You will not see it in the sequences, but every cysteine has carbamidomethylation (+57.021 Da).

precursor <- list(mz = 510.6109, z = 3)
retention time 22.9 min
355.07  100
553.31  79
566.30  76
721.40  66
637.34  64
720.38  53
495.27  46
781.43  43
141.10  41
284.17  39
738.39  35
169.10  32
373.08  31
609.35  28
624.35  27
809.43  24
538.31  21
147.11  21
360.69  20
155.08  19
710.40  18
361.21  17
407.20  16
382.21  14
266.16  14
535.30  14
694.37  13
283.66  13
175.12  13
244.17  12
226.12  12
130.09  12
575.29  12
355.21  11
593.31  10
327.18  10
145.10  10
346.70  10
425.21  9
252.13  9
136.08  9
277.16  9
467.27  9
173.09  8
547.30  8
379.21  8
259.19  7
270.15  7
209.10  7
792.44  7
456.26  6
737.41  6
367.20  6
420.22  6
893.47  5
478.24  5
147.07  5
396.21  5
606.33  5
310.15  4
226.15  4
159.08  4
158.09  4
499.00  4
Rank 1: (ac)-RGAPAAATAPAPTAHK, probability 99%
Mods: acetylation on the N-terminus; Monoisotopic mass: 1528.8110 Da; Mass error: -0.1 ppm; Backbone bonds with an ion: 12 of 15; Species: Homo sapiens; Observed mass: 1528.811 Da
What each peak is:
130.09 y1-17
141.10 internal AP-28
145.10 internal AT-28
147.11 y1
155.08 internal AT-18
169.10 internal AP
173.09 internal AT
209.10 internal AH
226.12 internal GAP
252.13 internal TAP-18
266.16 y2-18
270.15 internal TAP
277.16 y5(2+)
283.66 b6(2+)
284.17 y2
310.15 b3-17
327.18 b3
355.21 y3
360.69 b8-18(2+)
361.21 y7(2+)
367.20 internal PAPT
396.21 b9-18(2+)
407.20 b4-17
456.26 y4
467.27 a5
478.24 b5-17
495.27 b5
535.30 y5-18
538.31 a6
553.31 y5
566.30 b6
575.29 internal PAPTAH
606.33 y6-18
609.35 a7
624.35 y6
637.34 b7
710.40 a8
720.38 b8-18
721.40 y7
738.39 b8
781.43 a9
792.44 y8
809.43 b9

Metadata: The analysed material came from Homo sapiens. Experimental condition: clinical group: histologically normal; time: fetal; material: ovary; extract: SDS-PAGE gel protein fractionation; method: gel fractionation, LTQ Orbitrap Velos; fraction: 19. Digestion of the proteins employed trypsin. The peptide ions were fragmented by HCD.